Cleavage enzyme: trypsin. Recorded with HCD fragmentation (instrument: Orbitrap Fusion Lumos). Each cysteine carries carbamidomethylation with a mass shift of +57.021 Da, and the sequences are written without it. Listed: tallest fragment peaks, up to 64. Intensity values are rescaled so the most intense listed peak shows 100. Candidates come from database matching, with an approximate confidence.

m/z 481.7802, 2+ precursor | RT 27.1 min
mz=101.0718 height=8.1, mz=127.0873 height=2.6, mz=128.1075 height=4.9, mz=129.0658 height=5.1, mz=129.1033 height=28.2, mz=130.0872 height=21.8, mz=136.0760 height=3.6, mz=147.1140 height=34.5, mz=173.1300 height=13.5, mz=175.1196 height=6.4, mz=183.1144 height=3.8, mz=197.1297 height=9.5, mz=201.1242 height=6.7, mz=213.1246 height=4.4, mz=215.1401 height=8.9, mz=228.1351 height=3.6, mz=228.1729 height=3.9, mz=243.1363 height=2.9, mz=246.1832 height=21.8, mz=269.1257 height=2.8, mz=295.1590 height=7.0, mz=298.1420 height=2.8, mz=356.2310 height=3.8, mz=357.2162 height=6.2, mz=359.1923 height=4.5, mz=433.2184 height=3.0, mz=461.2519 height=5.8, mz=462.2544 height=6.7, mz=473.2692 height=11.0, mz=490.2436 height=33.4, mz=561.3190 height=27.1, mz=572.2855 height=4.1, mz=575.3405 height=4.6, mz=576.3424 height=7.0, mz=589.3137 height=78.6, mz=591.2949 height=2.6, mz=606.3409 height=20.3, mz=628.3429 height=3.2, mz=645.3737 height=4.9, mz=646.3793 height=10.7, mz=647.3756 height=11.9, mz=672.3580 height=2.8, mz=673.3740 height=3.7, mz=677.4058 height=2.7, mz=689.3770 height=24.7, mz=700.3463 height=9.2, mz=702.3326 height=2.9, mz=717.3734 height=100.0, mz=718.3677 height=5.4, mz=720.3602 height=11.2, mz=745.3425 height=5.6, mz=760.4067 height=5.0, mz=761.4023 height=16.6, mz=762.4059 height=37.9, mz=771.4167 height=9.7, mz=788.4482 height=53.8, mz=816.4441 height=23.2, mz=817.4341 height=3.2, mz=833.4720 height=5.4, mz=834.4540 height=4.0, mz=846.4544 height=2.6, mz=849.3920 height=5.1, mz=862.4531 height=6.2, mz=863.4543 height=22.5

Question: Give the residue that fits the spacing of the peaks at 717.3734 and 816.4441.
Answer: Observed difference: 99.0707. Matching residue: valine (V). Residue mass: 99.0684.

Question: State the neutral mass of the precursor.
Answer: The neutral mass is 961.546 Da, from (m/z − 1.00728) × 2.

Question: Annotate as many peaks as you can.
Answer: [(147.11, "y1 +K"), (246.18, "y2 +V"), (677.41, "y6"), (433.22, "b3 +REF"), (490.24, "b4 +G"), (589.31, "b5 +V"), (295.16, "b5^2"), (717.37, "b6 +Q"), (359.19, "b6^2"), (816.44, "b7 +V"), (129.10, "y1-18"), (130.09, "y1-17"), (228.17, "y2-18"), (356.23, "y3-18"), (357.22, "y3-17"), (269.13, "b2-17"), (572.29, "b5-17"), (700.35, "b6-17"), (561.32, "a5"), (689.38, "a6"), (788.45, "a7"), (473.27, "prec-17^2"), (228.14, "int. VQ"), (101.07, "imm(Q)")]

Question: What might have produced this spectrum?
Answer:
  REFGVQVK: 99%